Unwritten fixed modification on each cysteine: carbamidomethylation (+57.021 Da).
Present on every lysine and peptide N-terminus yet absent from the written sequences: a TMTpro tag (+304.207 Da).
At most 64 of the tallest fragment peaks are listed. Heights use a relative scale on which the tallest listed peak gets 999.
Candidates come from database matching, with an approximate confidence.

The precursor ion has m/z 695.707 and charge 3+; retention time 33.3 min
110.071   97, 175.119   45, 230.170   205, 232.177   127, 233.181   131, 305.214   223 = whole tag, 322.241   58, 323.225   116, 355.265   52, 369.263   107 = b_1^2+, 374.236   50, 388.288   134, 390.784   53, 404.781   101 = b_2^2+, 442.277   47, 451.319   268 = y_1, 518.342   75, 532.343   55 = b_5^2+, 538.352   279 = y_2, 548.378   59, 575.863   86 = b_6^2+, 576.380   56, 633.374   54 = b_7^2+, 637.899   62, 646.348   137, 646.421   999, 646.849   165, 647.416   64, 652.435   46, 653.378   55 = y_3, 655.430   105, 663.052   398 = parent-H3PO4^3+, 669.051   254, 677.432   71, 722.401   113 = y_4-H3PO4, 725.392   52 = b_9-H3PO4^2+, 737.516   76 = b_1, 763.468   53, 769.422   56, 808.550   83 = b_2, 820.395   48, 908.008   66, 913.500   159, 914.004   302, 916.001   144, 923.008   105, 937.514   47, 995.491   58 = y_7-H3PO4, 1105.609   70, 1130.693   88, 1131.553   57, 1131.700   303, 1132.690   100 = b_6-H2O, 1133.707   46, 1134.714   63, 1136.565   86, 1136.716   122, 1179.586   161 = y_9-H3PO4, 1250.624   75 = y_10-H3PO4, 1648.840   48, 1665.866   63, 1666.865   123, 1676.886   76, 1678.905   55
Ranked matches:
1. KAPSASDS[Phospho]DSK 0.98
Modified residues: phosphorylation on S8
Molecular formula: C67[13C]21H149N16[15N]6O32P
Matched intensity: 30%
Cleavages seen: 8 of 10
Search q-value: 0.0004
From protein: Hepatoma-derived growth factor-related protein 2 (HDGFL2, Q7Z4V5)
Position in protein: 227-237
Organism: Homo sapiens
Residues the ladder does not order: P3-A5

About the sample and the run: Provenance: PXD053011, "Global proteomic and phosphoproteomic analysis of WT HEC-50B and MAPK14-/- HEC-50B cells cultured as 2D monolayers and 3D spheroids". The analysed material came from Homo sapiens. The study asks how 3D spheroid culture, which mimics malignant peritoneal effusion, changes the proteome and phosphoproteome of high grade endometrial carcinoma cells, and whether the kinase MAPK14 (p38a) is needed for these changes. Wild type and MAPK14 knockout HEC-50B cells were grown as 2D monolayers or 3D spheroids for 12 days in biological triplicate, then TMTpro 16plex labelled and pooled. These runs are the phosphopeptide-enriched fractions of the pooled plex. Conditions of this sample: strain: HEC-50B; material: cells; time: 12 days culture; extract: phosphopeptides (Fe-NTA enrichment); mixed conditions: wild type and MAPK14 knockout, 2D monolayer and 3D spheroid; fraction: 3. Protease for the digest: trypsin. The spectra come from Orbitrap Exploris 480, and fragmentation was by HCD.